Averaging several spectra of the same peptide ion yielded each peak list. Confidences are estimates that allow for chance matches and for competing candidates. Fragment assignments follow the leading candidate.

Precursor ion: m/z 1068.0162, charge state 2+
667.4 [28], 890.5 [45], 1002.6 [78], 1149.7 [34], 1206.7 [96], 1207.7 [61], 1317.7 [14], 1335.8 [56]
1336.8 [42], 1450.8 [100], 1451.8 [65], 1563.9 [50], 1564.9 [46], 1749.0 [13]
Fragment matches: y9 at 1002.6 | y10 at 1149.7 | y11 at 1206.7 | y12 at 1335.8 | y13 at 1450.8 | y14 at 1563.9 | y16 at 1749.0 | y12-H2O at 1317.7 | b6-H2O at 667.4 | y11 13C at 1207.7 | y12 13C at 1336.8 | y13 13C at 1451.8 | y14 13C at 1564.9
Putative peptide: EQEGQLDEGFLSEVSAQLR - 90%
Chemical formula: C90H143N25O35
Monoisotopic mass: 2134.0178 Da
Matched intensity: 94%
Order not fixed by the main ion series: E1-E3, G4-Q5, L11-R19

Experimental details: Source species: Zea mays. Spectra were acquired by HCD fragmentation. MS2 resolution: low (0.5 m/z tolerance).